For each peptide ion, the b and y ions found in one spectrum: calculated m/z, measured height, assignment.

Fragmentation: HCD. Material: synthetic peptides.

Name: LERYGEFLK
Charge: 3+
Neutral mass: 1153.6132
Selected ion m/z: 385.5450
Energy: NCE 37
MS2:
147.113   100 y1
243.134   4 b2
260.197   32 y2
399.235   10 b3
407.265   10 y3
456.751   4 y7^2
521.272   8 y8^2
536.308   2 y4
562.298   1 b4
593.329   5 y5
619.320   8 b5
748.362   22 b6
895.431   11 b7
END

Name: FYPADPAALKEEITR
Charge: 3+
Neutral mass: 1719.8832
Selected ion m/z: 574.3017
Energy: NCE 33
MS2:
175.119   6 y1
276.167   4 y2
311.139   11 b2
388.219   4 y6^2
389.251   5 y3
444.761   1 y7^2
480.280   6 y8^2
515.798   6 y9^2
518.293   8 y4
564.325   100 y10^2
621.838   28 y11^2
647.336   23 y5
657.357   23 y12^2
705.883   82 y13^2
775.431   19 y6
888.515   12 y7
959.552   10 y8
1030.589   5 y9
1127.642   23 y10
1242.669   3 y11
1313.706   2 y12
END

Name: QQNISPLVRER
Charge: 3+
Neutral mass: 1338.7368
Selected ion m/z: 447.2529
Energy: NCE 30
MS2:
175.119   9 y1
257.124   1 b2
280.169   1 y4^2
304.162   1 y2
336.711   1 y5^2
385.238   35 y6^2
428.754   100 y7^2
485.296   24 y8^2
542.317   71 y9^2
559.331   1 y4
583.320   2 b10^2
606.346   9 y10^2
769.468   2 y6
856.500   2 y7
END

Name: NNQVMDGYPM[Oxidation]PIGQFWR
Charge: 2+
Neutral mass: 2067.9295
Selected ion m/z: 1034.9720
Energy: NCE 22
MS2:
175.119   16 y1
229.093   8 b2
357.152   23 b3
361.198   5 y2
456.220   27 b4
508.267   10 y3
587.261   9 b5
636.325   4 y4
693.347   28 y5
702.288   9 b6
759.309   5 b7
903.484   33 y7
920.929   6 y15^2
922.372   42 b8
1147.572   100 y9
1166.460   7 b10
1310.635   9 y10
1367.656   11 y11
1376.597   10 b12
1482.683   14 y12
1613.724   20 y13
1712.792   9 y14
END

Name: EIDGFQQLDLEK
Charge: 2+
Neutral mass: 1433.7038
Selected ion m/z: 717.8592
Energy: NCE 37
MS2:
147.113   64 y1
243.134   42 b2
276.155   36 y2
358.161   37 b3
389.239   63 y3
415.182   2 b4
504.266   100 y4
596.796   2 y10^2
617.350   75 y5
690.309   8 b6
745.409   52 y6
873.468   24 y7
931.452   2 b8
1020.536   13 y8
1046.479   2 b9
1077.557   20 y9
1192.584   40 y10
END

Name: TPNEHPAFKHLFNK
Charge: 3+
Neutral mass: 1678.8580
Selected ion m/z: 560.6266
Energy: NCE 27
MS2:
147.113   24 y1
199.108   30 b2
261.156   24 y2
329.687   42 y5^2
374.175   15 b7^2
393.735   6 y6^2
408.224   18 y3
442.193   12 b4
467.269   6 y7^2
502.787   3 y8^2
511.756   9 b9^2
551.314   85 y9^2
579.252   33 b5
619.843   33 y10^2
636.828   9 b11^2
658.367   36 y5
684.365   21 y11^2
710.362   12 b12^2
741.386   100 y12^2
747.342   12 b7
767.383   15 b13^2
786.462   6 y6
789.912   58 y13^2
894.410   6 b8
933.531   12 y7
1004.568   3 y8
1022.505   9 b9
1101.620   15 y9
END

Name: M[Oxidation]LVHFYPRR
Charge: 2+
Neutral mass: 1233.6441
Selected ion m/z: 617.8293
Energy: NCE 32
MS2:
175.119   100 y1
261.127   25 b2
360.195   25 b3
428.273   19 y3
438.235   68 y6^2
487.770   48 y7^2
497.254   8 b4
544.312   18 y8^2
591.336   20 y4
644.323   6 b5
738.405   30 y5
807.386   11 b6
875.464   35 y6
974.532   10 y7
1060.540   11 b8
END

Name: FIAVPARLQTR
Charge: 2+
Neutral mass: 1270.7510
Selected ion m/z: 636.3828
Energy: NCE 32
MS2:
175.119   34 y1
261.160   58 b2
276.167   4 y2
332.197   100 b3
404.225   2 y3
421.254   21 y7^2
431.265   8 b4
470.788   9 y8^2
506.307   13 y9^2
517.309   5 y4
562.849   7 y10^2
755.456   2 b7
841.500   23 y7
940.569   2 y8
996.599   2 b9
1011.606   7 y9
1097.647   8 b10
END

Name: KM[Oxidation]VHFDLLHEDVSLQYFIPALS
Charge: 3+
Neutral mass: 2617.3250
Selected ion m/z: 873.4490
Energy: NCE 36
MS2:
106.050   3 y1
110.071   17 immonium H
219.134   31 y2
276.138   2 b2
290.171   5 y3
375.206   4 b3
387.224   100 y4
500.308   6 y5
512.265   4 b4
569.297   4 b9^2
633.819   2 b10^2
659.333   8 b5
691.332   12 b11^2
740.866   15 b12^2
784.382   18 b13^2
809.909   3 y14^2
840.924   22 b14^2
887.444   4 b7
904.954   49 b15^2
986.485   33 b16^2
1000.528   3 b8
1060.020   20 b17^2
1116.562   9 b18^2
1266.630   2 b10
END

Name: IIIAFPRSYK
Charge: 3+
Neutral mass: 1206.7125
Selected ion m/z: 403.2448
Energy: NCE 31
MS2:
147.113   7 y1
227.175   25 b2
325.685   11 y5^2
399.219   29 y6^2
434.737   19 y7^2
491.279   30 y8^2
547.821   3 y9^2
553.309   3 y4
650.362   83 y5
797.430   51 y6
868.468   100 y7
981.552   6 y8
END

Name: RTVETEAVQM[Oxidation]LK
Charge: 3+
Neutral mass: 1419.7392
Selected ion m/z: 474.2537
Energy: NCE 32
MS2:
147.113   26 y1
258.156   6 b2
260.197   13 y2
294.161   2 b5^2
317.683   8 y5^2
357.224   44 b3
407.232   28 y3
486.267   82 b4
535.291   57 y4
587.315   51 b5
634.359   44 y5
705.396   49 y6
716.357   100 b6
787.394   50 b7
935.487   5 y8
END

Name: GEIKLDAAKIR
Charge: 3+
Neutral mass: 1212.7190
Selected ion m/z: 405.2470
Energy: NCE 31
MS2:
175.119   33 y1
187.071   43 b2
208.653   13 y3^2
244.171   22 y4^2
271.171   4 b5^2
279.690   43 y5^2
288.203   61 y2
300.155   9 b3
337.203   13 y6^2
393.745   35 y7^2
416.298   87 y3
428.250   11 b4
457.793   100 y8^2
487.335   49 y4
514.335   20 y9^2
541.334   12 b5
558.372   55 y5
656.361   24 b6
673.399   68 y6
727.398   9 b7
786.483   85 y7
914.578   7 y8
END

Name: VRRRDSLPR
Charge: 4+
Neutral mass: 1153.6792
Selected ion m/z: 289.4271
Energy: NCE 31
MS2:
136.589   6 y2^2
175.119   51 y1
190.131   13 b4^3
228.474   100 b5^3
257.484   14 b6^3
272.172   91 y2
284.693   5 b4^2
295.179   3 b7^3
300.510   3 y7^3
342.207   2 b5^2
372.212   2 y6^2
385.256   6 y3
385.723   4 b6^2
412.278   3 b3
442.265   3 b7^2
472.288   38 y4
490.791   3 b8^2
587.315   2 y5
END

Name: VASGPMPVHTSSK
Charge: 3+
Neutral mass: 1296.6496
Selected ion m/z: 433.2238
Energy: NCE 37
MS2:
147.113   13 y1
171.113   40 b2
234.145   11 y2
280.145   6 y5^2
321.177   17 y3
329.680   2 y6^2
378.206   20 y7^2
422.225   28 y4
443.726   2 y8^2
492.253   2 y9^2
559.283   56 y5
658.352   13 y6
755.405   100 y7
886.445   14 y8
983.498   2 y9
1040.519   2 y10
END